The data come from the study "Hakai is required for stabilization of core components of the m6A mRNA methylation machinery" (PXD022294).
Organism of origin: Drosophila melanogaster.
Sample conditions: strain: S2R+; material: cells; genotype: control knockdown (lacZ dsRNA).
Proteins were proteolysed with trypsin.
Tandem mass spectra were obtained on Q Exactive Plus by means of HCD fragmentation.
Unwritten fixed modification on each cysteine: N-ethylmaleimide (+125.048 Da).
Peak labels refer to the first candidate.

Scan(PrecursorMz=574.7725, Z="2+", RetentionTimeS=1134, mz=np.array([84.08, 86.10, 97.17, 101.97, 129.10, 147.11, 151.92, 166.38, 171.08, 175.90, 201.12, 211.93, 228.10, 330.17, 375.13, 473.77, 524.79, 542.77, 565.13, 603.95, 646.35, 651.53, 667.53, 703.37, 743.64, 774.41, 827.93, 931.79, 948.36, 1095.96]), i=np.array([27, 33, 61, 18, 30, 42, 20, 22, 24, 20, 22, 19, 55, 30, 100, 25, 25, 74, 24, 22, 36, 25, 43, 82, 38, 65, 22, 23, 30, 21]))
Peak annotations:
* 147.11 = y1+ +K
* 646.35 = y8+
* 703.37 = y9+ +G
* 774.41 = y10+ +A
* 171.08 = b2+ +[Delta:H(2)C(2)]-SG
* 228.10 = b3+ +G
* 375.13 = b4+ +M[Oxidation]
* 129.10 = y1-H2O+
* 542.77 = parent-CH4SO++
* 84.08 = immonium K-NH3
What it could be: {"[Delta:H(2)C(2)]-SGGM[Oxidation]AGGAGSGAVK": "40%"}
Observed mass: 1147.530 Da